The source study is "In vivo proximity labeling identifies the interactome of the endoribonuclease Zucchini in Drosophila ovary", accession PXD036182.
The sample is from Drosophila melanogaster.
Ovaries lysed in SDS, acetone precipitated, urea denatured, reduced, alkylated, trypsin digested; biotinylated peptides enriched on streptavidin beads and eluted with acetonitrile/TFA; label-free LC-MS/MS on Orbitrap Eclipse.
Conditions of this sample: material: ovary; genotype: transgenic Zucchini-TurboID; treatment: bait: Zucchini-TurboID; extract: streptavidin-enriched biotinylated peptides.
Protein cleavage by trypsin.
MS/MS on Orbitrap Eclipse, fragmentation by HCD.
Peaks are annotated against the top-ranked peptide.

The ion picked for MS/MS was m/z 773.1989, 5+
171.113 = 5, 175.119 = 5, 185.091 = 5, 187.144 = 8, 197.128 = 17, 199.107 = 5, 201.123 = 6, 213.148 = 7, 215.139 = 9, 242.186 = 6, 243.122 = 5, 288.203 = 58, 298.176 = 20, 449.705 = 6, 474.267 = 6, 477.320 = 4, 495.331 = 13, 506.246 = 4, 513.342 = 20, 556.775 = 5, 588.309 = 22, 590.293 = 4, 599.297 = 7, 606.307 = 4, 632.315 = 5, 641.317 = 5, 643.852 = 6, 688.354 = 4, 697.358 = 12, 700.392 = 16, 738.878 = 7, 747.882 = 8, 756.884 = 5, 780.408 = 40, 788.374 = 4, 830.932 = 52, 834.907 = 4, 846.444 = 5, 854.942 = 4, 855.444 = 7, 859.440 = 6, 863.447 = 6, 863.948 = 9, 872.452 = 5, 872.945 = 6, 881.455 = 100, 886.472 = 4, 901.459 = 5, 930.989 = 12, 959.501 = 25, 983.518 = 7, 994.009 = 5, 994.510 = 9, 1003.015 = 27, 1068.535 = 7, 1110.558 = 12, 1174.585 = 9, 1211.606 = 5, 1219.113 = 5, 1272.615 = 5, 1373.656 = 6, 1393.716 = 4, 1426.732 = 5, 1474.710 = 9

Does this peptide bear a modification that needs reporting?
Yes. Reportable: carbamidomethylation on C23.

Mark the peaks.
171.113: internal TP-CO
175.119: y1+
187.144: a2+
197.128: b2-H2O+
199.107: internal TP
201.123: internal SL
215.139: b2+
288.203: y2+
298.176: b3-H2O+
474.267: y4+
588.309: y5+
643.852: y11++
700.392: y12++
747.882: b14-H2O++
756.884: b14++
780.408: y13++
830.932: y14++
854.942: b16-H2O++
855.444: b16-NH3++
863.948: b16++
872.452: y15-H2O++
872.945: y15-NH3++
881.455: y15++
886.472: y8+
930.989: y16++
959.501: y17++
983.518: y9+
994.009: y18-H2O++
994.510: y18-NH3++
1003.015: y18++
1068.535: y19++
1219.113: y22++
1393.716: y25++

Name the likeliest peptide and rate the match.
LTTPTYGDLNHLVSLTMSGVTTC(cam)LRFPGQLNADLR
Confidence: secure, 99%

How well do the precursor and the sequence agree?
The error is +0.7 ppm, given a calculated m/z of 773.1983.